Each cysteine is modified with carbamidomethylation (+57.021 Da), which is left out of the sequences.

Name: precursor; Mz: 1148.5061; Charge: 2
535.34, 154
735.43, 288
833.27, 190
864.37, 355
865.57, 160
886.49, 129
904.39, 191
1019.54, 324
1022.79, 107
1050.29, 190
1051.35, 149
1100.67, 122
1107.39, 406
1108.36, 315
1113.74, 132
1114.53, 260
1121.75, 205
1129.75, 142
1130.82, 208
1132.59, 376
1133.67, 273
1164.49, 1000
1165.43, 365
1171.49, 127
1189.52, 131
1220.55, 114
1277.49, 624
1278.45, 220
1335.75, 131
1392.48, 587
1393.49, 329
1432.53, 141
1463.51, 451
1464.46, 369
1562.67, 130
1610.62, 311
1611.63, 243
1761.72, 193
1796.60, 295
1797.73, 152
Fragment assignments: 535.34 [y5], 735.43 [y7], 833.27 [b8], 864.37 [y8], 865.57 [y8 13C], 886.49 [b9-H2O], 904.39 [b9], 1019.54 [b10], 1050.29 [y9], 1051.35 [y9 13C], 1107.39 [y10], 1108.36 [y10 13C], 1114.53 [b11-H2O], 1132.59 [b11], 1133.67 [b11 13C], 1164.49 [y11], 1165.43 [y11 13C], 1171.49 [b12-H2O], 1189.52 [b12], 1277.49 [y12], 1278.45 [y12 13C], 1392.48 [y13], 1393.49 [y13 13C], 1432.53 [b14], 1463.51 [y14], 1464.46 [y14 13C], 1610.62 [y15], 1611.63 [y15 13C], 1761.72 [b17], 1796.60 [y17], 1797.73 [y17 13C]
Match: AGELEGEFADLGGWEAESDASR
Match probability: 0.99
PTMs: none | Chemical formula: C97H142N26O39 | Mass error: +2.1 ppm | Bonds covered: 11 of 21 | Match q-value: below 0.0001 | Neutral mass: 2294.998 Da | Stretches of unproven order: A1-E5, G6-E7, A16-E17, S18-R22

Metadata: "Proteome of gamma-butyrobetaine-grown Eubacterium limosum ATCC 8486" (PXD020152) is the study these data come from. The sample comes from Eubacterium limosum. Experimental condition: strain: ATCC 8486; genome: CP019962.1; material: cells; treatment: gamma-butyrobetaine as growth substrate; dose: 50 mM; medium: defined anaerobic low salt medium. The digesting enzyme was trypsin. The instrument was Orbitrap Fusion. Fragment masses are of low resolution, good to about 0.5 m/z.